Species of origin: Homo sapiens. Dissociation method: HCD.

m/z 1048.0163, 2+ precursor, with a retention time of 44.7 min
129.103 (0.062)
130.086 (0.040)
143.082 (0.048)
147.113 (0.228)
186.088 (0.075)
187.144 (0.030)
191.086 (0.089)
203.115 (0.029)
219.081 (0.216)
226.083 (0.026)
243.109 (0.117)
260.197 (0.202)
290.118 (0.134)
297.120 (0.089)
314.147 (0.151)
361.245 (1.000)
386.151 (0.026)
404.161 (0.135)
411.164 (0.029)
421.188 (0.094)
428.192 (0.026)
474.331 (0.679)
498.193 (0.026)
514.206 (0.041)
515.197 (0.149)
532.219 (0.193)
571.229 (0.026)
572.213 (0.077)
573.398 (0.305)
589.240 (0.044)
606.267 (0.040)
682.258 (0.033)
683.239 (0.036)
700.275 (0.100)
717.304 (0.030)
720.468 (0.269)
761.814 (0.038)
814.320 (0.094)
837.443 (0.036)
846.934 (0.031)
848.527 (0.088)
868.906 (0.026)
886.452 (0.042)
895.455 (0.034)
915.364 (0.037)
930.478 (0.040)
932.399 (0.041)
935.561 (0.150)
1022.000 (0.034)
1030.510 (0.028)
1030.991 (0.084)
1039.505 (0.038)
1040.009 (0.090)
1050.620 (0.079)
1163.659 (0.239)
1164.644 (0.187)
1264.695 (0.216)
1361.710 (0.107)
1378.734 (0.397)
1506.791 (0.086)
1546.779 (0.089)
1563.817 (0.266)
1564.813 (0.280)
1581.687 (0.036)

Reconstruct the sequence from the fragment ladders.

Precursor m/z = 1048.0163, charge = 2+, neutral mass = 2094.018 Da.

y ladder (C-terminus first), start = water + proton (19.018):
y1 147.113: +128.095 = K
y2 260.197: +113.084 = L/I
y3 361.245: +101.048 = T
y4 474.331: +113.086 = L/I
y5 573.398: +99.067 = V
y6 720.468: +147.070 = F
y7 848.527: +128.059 = Q
y8 935.561: +87.034 = S
y 1264.695: +329.134 = a stretch that the mass alone does not identify
y 1378.734: +114.039 = N
y 1506.791: +128.057 = Q
y 1563.817: +57.026 = G
Final y -> MH+: 531.21 = a stretch that the mass alone does not identify

b ladder (N-terminus first), start = proton (1.007):
b2 219.081: +218.074 = possibly A + M(+15.99), or M + S
b3 290.118: +71.037 = A
b4 404.161: +114.043 = N
b5 532.219: +128.058 = Q
b6 589.240: +57.021 = G
b7 717.304: +128.064 = Q
b9 932.399: +215.095 = possibly N + T, or Q + S

Between the cleavages of b 932.399 and y 1264.695, by the precursor mass: 101.06 = T
Between the cleavages of b 932.399 and y 935.561, by the precursor mass: 228.07 = tentatively N + N

Partial sequence: {218.074}ANQGQNT{228.07}SQFVLTLK. Read L as L or I.

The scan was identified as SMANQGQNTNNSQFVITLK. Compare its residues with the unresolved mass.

The gap of 218.074 is SM, calculated 218.073.
The gap of 228.07 is NN, calculated 228.086.
The peptide's calculated mass is 2094.016 Da.

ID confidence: 99%
Peak identities:
  129.103 y_1-H2O
  130.086 y_1-NH3
  147.113 y_1
  186.088 int AN
  191.086 a_2
  219.081 b_2
  243.109 int NQ
  260.197 y_2
  290.118 b_3
  314.147 int ANQ
  361.245 y_3
  386.151 b_4-H2O
  404.161 b_4
  428.192 int NQGQ
  474.331 y_4
  514.206 b_5-H2O
  515.197 b_5-NH3
  532.219 b_5
  571.229 b_6-H2O
  572.213 b_6-NH3
  573.398 y_5
  589.240 b_6
  700.275 b_7-NH3
  717.304 b_7
  720.468 y_6
  814.320 b_8-NH3
  837.443 y_15-H2O 2+
  848.527 y_7
  915.364 b_9-NH3
  930.478 y_17-NH3 2+
  932.399 b_9
  935.561 y_8
  1039.505 prec-NH3 2+
  1040.009 prec-NH3 2+ M+1
  1264.695 y_11
  1361.710 y_12-NH3
  1378.734 y_12
  1506.791 y_13
  1546.779 y_14-NH3
  1563.817 y_14
  1564.813 y_14 M+1